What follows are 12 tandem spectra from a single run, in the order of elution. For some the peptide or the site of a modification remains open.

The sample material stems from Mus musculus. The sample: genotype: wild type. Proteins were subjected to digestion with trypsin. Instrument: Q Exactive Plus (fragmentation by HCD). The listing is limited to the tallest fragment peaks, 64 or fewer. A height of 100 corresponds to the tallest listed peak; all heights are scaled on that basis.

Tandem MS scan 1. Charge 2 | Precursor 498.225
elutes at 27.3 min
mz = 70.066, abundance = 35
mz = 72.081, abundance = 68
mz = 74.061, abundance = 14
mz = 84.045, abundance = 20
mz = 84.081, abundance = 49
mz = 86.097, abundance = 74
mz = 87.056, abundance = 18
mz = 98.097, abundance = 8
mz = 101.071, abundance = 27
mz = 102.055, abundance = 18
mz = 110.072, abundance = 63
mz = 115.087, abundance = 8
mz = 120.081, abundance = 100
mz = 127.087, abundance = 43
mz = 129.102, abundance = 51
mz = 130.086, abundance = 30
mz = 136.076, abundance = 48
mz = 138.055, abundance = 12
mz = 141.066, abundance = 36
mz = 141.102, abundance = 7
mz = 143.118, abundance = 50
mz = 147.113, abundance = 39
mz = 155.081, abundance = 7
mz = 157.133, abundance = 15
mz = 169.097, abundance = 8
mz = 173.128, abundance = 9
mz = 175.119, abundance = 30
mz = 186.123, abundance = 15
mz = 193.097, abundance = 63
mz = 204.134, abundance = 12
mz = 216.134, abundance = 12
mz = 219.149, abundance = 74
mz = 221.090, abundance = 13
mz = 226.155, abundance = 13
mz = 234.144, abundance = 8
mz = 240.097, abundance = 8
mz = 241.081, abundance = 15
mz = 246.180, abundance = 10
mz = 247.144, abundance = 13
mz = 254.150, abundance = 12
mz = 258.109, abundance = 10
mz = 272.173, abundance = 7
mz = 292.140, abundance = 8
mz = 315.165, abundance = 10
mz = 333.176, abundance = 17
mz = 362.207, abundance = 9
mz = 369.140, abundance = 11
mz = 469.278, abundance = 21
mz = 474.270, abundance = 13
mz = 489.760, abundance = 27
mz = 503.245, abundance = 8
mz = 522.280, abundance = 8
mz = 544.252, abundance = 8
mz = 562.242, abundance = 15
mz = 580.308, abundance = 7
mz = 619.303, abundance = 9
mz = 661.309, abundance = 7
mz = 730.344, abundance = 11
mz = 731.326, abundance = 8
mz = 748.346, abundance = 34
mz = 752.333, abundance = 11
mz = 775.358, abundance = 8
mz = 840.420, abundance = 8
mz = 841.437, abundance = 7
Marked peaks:
147.113  y1
333.176  y2
562.242  y4
661.309  y5
775.358  y6
221.090  b2
129.102  y1-H2O
130.086  y1-NH3
315.165  y2-H2O
193.097  a2
72.081  imm V
84.081  imm K-NH3
87.056  imm N
136.076  imm Y
Suggested sequence: GYNVNDE[Carbamidomethyl]K [likely, 75%]

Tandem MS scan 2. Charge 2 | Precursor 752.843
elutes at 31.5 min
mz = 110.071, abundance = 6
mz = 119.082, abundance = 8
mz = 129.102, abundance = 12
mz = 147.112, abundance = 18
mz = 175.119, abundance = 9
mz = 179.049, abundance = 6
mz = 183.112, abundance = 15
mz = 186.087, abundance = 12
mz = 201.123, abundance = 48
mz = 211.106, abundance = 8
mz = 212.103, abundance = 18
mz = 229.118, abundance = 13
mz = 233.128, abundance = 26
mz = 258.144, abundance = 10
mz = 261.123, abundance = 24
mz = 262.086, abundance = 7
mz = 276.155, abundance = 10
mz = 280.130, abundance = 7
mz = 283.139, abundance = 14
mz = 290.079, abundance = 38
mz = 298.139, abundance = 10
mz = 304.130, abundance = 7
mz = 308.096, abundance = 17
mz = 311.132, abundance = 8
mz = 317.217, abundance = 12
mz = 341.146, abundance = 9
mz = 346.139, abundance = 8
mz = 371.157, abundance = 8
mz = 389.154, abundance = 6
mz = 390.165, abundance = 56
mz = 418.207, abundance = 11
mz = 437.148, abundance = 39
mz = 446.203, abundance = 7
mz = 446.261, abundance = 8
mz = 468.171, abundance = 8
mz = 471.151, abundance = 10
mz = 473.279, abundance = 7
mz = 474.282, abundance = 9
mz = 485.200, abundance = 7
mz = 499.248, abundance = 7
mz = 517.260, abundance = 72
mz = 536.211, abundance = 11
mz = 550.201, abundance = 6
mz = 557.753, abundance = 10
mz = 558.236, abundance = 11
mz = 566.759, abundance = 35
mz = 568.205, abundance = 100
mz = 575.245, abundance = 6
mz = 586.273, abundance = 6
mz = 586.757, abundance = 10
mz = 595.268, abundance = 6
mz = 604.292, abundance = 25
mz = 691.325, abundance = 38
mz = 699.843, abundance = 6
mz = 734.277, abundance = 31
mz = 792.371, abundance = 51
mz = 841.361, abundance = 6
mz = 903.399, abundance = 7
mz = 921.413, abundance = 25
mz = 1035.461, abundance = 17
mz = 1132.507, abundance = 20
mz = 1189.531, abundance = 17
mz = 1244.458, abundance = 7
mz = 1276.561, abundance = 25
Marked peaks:
147.112  y1
276.155  y2
517.260  y5
604.292  y6
691.325  y7
792.371  y8
921.413  y9
1035.461  y10
1132.507  y11
566.759  y11++
1189.531  y12
595.268  y12++
1276.561  y13
229.118  b2
129.102  y1-H2O
258.144  y2-H2O
499.248  y5-H2O
903.399  y9-H2O
557.753  y11-H2O++
586.757  y12-NH3++
211.106  b2-H2O
298.139  b3-H2O
201.123  a2
212.103  internal PN
341.146  internal PNE
371.157  internal PGSE
Suggested sequence: EVSGPNETSSPGSEK [near certain, 99%]
PTMs: none

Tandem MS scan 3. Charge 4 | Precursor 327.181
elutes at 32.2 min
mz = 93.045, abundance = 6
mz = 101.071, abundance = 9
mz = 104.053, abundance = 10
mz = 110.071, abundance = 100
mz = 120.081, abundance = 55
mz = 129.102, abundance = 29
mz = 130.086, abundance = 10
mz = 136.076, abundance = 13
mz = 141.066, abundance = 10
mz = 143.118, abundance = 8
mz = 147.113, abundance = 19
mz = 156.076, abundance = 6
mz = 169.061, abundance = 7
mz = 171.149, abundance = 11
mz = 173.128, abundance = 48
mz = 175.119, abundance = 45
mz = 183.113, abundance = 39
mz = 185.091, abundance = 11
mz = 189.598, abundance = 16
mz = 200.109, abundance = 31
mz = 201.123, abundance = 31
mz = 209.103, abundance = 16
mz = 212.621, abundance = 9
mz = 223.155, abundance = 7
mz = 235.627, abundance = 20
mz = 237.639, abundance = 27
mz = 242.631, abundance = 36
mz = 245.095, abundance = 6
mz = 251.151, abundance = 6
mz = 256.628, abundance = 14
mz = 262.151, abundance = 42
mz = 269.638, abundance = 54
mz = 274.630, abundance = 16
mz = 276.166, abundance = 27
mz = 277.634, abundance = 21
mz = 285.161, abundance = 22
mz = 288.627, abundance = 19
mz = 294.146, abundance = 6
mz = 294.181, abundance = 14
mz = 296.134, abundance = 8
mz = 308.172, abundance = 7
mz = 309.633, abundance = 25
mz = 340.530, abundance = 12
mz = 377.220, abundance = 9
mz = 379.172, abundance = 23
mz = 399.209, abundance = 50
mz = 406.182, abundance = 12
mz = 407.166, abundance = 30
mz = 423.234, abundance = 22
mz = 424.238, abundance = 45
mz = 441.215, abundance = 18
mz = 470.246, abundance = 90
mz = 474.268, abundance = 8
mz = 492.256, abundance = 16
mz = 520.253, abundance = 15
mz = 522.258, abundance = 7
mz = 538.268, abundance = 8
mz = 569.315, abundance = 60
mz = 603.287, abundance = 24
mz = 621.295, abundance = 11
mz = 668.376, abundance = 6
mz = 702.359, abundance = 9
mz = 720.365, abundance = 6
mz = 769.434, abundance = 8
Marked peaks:
175.119  y1
262.151  y2
399.209  y3
200.109  y3++
470.246  y4
235.627  y4++
569.315  y5
285.161  y5++
769.434  y7
340.530  y9+++
169.061  b2-NH3
406.182  b4-H2O
407.166  b4-NH3
520.253  b5-NH3
621.295  b6-NH3
720.365  b7-NH3
101.071  a1
173.128  internal TV-CO
183.113  internal TV-H2O
201.123  internal TV
209.103  internal AH
223.155  internal HI-CO
251.151  internal HI
296.134  internal GTH
308.172  internal VAH
110.071  imm H
Suggested sequence: QGTHITVVAHSR [near certain, 99%]
PTMs: none

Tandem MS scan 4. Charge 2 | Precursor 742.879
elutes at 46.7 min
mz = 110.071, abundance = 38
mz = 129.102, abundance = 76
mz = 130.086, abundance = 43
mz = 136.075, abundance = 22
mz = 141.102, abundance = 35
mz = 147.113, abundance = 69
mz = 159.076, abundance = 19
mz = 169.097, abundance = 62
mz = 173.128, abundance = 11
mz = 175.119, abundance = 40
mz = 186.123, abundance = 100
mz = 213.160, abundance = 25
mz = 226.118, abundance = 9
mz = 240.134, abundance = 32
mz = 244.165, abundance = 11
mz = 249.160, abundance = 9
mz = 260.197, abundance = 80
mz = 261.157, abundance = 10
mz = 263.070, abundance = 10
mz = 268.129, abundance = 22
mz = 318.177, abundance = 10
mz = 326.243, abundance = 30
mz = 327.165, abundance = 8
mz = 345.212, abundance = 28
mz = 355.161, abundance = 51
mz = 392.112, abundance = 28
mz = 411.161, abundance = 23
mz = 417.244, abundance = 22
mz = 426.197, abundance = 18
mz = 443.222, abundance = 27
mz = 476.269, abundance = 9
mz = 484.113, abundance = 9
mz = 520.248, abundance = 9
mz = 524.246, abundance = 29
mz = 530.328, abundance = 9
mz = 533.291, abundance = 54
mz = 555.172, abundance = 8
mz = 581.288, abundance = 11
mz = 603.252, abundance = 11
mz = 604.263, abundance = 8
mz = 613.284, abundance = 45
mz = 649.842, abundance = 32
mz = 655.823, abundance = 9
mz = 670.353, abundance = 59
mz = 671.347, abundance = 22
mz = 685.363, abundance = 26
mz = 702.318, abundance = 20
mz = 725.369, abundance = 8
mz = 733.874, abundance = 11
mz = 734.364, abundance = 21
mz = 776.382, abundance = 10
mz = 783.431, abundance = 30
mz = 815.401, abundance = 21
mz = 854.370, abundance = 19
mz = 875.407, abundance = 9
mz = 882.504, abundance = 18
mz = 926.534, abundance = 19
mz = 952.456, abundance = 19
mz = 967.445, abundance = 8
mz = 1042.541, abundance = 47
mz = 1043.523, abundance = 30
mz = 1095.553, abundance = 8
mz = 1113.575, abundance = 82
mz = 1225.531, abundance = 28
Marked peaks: no ion series assigned
Suggested sequence: no peptide assigned

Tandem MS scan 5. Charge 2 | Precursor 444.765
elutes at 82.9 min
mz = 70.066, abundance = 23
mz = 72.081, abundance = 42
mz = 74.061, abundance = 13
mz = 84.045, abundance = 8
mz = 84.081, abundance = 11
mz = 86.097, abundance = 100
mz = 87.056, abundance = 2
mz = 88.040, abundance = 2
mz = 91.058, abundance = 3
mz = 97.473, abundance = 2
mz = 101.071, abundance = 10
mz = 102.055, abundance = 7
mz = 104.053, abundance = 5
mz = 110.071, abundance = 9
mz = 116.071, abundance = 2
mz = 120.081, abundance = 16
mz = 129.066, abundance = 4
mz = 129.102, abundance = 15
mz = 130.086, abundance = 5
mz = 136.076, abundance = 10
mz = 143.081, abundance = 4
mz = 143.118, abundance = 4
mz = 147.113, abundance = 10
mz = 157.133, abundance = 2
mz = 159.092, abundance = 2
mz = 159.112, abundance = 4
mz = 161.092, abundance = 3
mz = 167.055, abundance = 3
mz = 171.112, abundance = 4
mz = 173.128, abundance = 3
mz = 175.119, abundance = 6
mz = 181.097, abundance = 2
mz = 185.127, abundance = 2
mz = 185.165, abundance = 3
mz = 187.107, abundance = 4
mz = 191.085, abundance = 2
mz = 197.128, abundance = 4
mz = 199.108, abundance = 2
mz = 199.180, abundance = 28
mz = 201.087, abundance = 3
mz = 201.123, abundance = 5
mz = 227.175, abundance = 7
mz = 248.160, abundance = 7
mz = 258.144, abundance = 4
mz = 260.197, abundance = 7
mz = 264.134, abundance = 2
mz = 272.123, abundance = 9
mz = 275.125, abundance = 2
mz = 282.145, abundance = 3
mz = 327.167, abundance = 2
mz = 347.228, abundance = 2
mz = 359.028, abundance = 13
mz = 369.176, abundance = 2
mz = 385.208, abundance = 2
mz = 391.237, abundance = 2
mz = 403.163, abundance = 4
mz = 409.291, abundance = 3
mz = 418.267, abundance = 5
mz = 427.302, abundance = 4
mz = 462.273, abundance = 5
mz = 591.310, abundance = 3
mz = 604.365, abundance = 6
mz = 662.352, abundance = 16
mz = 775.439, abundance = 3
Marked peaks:
147.113  y1
260.197  y2
391.237  y3
462.273  y4
591.310  y5
662.352  y6
775.439  y7
227.175  b2
129.102  y1-H2O
130.086  y1-NH3
199.180  a2
272.123  internal AEA
385.208  internal LAEA
403.163  internal AEAM
84.045  imm E-H2O
84.081  imm K-NH3
86.097  imm L/I
102.055  imm E
104.053  imm M
Suggested sequence: LLAEAMLK [near certain, 98%]
PTMs: none
Peptide ends: one end was not made by the enzyme

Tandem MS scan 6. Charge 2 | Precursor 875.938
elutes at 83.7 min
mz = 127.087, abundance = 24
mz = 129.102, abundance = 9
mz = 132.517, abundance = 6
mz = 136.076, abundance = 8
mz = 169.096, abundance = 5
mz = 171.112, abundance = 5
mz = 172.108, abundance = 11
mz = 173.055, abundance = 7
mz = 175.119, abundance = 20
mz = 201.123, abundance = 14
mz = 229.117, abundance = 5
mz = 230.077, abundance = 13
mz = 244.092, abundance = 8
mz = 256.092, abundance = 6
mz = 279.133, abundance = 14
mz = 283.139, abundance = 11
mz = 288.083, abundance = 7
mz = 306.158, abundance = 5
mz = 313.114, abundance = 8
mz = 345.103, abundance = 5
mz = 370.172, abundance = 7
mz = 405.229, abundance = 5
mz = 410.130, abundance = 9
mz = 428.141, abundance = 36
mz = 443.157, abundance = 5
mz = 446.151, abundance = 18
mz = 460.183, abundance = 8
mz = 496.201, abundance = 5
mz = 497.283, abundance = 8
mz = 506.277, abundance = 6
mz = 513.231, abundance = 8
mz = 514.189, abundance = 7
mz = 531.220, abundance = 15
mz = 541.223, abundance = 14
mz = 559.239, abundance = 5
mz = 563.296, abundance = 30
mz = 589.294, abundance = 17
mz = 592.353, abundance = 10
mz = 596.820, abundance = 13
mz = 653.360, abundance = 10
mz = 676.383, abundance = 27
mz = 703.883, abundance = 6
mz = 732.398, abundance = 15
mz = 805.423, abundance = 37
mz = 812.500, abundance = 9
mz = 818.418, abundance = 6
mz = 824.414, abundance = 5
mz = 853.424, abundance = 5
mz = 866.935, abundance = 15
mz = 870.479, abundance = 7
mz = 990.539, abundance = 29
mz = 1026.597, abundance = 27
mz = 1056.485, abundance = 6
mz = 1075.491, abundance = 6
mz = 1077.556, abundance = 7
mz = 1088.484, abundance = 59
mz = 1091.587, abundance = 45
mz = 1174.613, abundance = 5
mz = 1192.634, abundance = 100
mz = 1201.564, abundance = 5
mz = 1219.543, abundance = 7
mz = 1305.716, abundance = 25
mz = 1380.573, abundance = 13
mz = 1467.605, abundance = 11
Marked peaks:
175.119  y1
306.158  y2
405.229  y3
506.277  y4
563.296  y5
676.383  y6
805.423  y7
990.539  y8
1091.587  y9
1192.634  y10
596.820  y10++
1305.716  y11
653.360  y11++
703.883  y12++
732.398  y13++
818.418  y15++
173.055  b2
288.083  b3
345.103  b4
446.151  b5
559.239  b6
1075.491  b10
1174.613  y10-H2O
428.141  b5-H2O
541.223  b6-H2O
866.935  p-H2O++
171.112  internal LG
201.123  internal TV
230.077  internal GDG
Suggested sequence: DGDGTITTK[Carbamidomethyl]ELGTVMR [very likely, 90%]
PTMs: carbamidomethylation on K9

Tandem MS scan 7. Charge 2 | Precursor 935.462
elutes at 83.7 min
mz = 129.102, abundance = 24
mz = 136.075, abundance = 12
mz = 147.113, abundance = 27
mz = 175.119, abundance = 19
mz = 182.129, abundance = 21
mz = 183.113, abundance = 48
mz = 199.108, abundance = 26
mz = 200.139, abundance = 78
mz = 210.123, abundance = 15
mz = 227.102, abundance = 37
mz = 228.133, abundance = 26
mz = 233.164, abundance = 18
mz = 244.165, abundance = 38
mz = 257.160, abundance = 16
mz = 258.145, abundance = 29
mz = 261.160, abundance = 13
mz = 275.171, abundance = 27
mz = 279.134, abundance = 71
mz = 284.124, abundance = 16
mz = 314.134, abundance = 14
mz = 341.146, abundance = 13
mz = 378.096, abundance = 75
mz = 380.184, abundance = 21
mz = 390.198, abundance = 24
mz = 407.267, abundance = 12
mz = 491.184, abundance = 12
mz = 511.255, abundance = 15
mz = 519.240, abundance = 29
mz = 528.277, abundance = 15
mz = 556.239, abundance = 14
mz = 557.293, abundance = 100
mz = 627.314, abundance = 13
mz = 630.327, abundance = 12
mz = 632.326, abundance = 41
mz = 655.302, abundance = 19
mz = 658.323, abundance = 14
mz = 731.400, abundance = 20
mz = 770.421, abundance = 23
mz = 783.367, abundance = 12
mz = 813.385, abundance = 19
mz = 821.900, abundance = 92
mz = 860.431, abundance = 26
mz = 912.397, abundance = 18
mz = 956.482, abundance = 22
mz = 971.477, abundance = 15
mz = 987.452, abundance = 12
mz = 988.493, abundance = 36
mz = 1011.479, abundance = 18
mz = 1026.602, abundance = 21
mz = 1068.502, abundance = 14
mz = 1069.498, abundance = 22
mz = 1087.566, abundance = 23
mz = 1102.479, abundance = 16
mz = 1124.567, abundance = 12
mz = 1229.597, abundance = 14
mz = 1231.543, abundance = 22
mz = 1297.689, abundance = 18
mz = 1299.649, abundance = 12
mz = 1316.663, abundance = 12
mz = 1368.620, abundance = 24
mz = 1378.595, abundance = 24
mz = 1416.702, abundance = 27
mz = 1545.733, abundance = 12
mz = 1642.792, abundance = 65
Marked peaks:
147.113  y1
275.171  y2
390.198  y3
519.240  y4
632.326  y5
731.400  y6
860.431  y7
988.493  y8
1087.566  y9
1416.702  y13
1545.733  y14
1642.792  y15
821.900  y15++
228.133  b2
511.255  b5
655.302  b7
783.367  b8
129.102  y1-H2O
257.160  y2-H2O
258.145  y2-NH3
971.477  y8-NH3
813.385  y15-NH3++
210.123  b2-H2O
200.139  a2
199.108  internal PE-CO
227.102  internal PE
284.124  internal PEG
341.146  internal PEGG
556.239  internal PEGGSQ
Suggested sequence: QVPEGGSQVQEVLEDQK [near certain, 99%]
PTMs: none

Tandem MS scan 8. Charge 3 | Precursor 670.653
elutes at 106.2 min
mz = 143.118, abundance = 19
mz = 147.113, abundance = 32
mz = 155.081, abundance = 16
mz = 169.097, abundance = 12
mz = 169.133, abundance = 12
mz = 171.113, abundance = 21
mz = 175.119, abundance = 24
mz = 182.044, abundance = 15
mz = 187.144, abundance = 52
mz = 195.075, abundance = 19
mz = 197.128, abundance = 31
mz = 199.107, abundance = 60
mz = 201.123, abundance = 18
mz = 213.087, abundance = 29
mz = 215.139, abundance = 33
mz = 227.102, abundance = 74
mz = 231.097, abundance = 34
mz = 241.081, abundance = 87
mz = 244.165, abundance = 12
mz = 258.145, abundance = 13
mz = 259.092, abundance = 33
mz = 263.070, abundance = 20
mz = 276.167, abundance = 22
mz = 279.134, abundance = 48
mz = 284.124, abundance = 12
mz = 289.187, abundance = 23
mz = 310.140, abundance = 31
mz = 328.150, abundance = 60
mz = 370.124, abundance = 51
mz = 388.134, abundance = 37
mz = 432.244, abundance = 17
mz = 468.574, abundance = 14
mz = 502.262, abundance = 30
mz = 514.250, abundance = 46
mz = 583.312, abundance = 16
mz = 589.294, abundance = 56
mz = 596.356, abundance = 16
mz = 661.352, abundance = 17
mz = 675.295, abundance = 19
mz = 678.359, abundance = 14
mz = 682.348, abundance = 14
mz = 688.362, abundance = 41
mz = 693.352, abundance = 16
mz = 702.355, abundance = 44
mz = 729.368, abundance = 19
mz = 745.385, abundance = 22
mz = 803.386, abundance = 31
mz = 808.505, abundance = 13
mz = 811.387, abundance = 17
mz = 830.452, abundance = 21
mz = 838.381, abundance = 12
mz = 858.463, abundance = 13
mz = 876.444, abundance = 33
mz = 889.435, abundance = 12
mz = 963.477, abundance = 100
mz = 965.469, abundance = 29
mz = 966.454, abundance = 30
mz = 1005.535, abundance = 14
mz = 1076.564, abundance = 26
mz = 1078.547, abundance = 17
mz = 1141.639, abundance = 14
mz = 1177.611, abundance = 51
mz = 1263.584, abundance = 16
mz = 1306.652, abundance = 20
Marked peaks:
175.119  y1
811.387  y6
201.123  b2
258.145  b3
Suggested sequence: TVGMLSNM[Oxidation]ISFYDMARR isolated at M+2 [toss-up, 40%]; TVGM[Oxidation]LSNMISFYDMARR isolated at M+2 [long shot, 15%]; TVGMLSNMISFYDM[Oxidation]ARR isolated at M+2 [long shot, 5%]
Localization is not certain.

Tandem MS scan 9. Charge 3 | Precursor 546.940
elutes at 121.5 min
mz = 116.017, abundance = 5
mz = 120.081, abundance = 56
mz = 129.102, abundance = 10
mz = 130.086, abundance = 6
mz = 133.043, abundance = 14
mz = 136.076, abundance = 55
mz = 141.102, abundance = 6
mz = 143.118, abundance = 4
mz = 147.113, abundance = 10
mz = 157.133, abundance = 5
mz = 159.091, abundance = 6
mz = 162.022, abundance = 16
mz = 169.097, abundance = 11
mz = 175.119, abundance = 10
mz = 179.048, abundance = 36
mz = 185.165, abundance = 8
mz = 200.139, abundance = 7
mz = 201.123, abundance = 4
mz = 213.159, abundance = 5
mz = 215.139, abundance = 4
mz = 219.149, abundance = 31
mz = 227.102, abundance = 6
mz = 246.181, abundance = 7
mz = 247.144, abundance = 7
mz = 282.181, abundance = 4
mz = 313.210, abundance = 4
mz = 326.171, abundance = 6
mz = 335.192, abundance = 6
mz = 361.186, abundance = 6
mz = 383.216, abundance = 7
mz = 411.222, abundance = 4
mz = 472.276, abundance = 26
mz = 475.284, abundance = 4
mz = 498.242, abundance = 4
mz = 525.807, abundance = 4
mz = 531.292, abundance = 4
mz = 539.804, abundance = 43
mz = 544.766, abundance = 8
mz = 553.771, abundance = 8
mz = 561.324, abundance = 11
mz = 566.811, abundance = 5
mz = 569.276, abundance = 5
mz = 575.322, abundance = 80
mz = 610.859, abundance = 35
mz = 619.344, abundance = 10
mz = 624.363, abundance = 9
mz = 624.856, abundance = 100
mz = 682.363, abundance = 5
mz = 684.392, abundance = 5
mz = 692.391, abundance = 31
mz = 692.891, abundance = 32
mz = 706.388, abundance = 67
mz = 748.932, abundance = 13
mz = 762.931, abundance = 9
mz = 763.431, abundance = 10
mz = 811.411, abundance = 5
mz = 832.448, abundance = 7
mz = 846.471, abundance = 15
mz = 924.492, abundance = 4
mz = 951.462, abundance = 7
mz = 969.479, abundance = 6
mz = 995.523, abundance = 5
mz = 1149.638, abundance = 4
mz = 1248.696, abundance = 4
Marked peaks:
179.048  y1
969.479  b9
553.771  b10++
951.462  b9-H2O
544.766  b10-H2O++
133.043  imm C(cam)
159.091  imm W
Suggested sequence: SSHTWVALSHIAGLC[Carbamidomethyl] [toss-up, 55%]

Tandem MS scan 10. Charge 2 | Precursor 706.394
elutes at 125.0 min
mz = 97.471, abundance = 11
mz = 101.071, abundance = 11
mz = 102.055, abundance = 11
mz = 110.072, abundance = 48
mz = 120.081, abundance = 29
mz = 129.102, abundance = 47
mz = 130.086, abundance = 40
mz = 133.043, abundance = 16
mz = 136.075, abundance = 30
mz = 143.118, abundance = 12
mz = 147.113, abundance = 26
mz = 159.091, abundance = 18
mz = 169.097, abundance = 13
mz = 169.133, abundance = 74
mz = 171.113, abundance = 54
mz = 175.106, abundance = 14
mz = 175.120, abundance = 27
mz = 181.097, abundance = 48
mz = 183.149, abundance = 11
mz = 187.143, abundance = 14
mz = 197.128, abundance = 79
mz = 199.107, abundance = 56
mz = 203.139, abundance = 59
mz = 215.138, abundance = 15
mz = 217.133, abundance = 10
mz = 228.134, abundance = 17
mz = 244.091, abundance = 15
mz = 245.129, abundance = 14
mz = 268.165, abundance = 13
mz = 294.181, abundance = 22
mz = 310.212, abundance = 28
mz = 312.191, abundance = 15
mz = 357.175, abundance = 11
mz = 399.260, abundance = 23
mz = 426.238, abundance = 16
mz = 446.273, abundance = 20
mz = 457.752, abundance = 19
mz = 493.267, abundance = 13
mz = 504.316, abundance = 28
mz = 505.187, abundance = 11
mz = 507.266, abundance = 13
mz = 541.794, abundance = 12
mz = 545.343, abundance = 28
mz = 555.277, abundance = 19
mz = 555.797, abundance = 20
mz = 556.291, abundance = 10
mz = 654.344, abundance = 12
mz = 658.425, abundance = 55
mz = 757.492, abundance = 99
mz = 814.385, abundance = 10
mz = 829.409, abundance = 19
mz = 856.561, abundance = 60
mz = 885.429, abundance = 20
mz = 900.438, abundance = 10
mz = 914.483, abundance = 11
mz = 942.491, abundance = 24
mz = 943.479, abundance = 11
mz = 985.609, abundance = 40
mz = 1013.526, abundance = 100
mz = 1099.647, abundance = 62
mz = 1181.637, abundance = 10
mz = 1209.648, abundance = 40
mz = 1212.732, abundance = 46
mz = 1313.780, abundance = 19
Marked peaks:
203.139  y2
399.260  y4
829.409  b7
942.491  b8
1013.526  b9
507.266  b9++
555.797  b10++
1209.648  b11
133.043  imm C(cam)
Suggested sequence: KPIGLC[Carbamidomethyl]C[Carbamidomethyl]IAPVLA [very likely, 85%]
PTMs: carbamidomethylation on C6 and carbamidomethylation on C7
Peptide ends: one end was not made by the enzyme

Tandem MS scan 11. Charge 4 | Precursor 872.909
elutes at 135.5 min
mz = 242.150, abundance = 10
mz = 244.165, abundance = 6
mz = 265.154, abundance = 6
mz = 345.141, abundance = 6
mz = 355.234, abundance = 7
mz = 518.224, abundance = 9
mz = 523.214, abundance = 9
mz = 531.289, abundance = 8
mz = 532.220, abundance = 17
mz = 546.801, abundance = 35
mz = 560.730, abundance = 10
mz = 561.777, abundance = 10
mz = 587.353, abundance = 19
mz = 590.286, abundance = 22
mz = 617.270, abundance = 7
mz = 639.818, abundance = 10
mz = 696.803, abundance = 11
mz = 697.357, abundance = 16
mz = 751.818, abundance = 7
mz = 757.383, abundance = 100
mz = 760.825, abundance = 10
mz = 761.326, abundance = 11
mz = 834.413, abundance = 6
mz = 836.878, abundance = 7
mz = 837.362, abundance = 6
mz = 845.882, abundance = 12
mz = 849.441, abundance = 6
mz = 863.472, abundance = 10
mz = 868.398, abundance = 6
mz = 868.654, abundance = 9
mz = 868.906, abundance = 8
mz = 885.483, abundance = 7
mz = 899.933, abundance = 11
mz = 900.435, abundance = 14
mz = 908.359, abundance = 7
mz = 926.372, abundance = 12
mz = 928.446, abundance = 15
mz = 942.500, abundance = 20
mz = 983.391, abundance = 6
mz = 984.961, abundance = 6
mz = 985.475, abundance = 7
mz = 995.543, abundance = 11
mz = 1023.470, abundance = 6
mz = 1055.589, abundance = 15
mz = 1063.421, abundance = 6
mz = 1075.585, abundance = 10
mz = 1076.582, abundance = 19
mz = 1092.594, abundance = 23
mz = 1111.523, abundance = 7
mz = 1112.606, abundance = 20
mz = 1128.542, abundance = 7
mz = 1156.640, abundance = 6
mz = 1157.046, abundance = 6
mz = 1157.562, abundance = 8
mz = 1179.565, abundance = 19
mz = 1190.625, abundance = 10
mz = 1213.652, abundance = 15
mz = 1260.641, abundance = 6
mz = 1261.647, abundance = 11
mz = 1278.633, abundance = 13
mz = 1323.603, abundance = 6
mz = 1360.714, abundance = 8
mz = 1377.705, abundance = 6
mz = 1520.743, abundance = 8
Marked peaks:
531.289  y4
757.383  y6
942.500  y7
1055.589  y8
1112.606  y9
1213.652  y10
1360.714  y11
1520.743  y12
834.413  y13++
899.933  y14++
928.446  y15++
1157.046  y19++
926.372  b8
532.220  b9++
696.803  b12++
760.825  b13++
845.882  b15++
908.359  b8-H2O
523.214  b9-H2O++
751.818  b13-H2O++
836.878  b15-H2O++
837.362  b15-NH3++
868.398  p-H2O++++
868.654  p-NH3++++
242.150  internal QI
345.141  internal TDQ
761.326  b13++ iso1
868.906  p-NH3++++ iso1
900.435  y14++ iso1
Suggested sequence: EGSSHNWQHITDQIGMFC[Carbamidomethyl]FTGLK[Carbamidomethyl]PEQVER [likely, 75%]

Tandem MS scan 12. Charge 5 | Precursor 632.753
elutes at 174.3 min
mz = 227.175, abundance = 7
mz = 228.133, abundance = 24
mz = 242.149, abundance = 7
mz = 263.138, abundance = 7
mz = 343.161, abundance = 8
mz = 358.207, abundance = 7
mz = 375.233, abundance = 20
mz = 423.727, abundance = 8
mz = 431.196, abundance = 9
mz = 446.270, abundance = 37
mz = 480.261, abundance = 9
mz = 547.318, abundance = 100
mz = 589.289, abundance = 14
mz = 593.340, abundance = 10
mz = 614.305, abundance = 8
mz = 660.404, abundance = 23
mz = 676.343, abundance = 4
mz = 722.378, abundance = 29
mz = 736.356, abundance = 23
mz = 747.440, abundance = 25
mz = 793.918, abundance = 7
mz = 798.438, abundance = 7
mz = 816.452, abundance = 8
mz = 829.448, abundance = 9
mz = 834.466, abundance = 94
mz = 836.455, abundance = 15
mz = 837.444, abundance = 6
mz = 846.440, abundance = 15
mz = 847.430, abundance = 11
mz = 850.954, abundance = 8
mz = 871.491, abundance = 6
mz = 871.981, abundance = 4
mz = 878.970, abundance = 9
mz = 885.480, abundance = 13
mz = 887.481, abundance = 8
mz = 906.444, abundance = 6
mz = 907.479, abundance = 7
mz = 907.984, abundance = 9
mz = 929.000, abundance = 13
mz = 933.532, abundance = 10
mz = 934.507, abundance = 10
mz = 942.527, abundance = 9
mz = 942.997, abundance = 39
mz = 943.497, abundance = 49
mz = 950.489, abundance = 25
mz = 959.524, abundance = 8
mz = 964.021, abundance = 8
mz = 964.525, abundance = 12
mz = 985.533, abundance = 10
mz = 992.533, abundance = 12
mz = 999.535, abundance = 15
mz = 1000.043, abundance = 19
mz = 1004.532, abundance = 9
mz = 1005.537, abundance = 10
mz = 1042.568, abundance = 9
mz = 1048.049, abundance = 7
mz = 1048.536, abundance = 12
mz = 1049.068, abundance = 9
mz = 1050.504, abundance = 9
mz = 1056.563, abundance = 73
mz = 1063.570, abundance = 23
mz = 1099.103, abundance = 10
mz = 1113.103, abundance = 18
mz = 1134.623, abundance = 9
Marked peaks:
375.233  y3
446.270  y4
547.318  y5
660.404  y6
747.440  y7
834.466  y8
933.532  y9
228.133  b2
343.161  b3
907.479  b15++
964.021  b16++
992.533  b17++
1056.563  b18++
1113.103  b19++
358.207  y3-NH3
816.452  y8-H2O
1048.049  b18-NH3++
227.175  internal LI
242.149  internal QI
907.984  b15++ iso1
964.525  b16++ iso1
Suggested sequence: NLDIERPTYTNLNRLIGQIVSSITASLR isolated at M+2 [near certain, 99%]
PTMs: none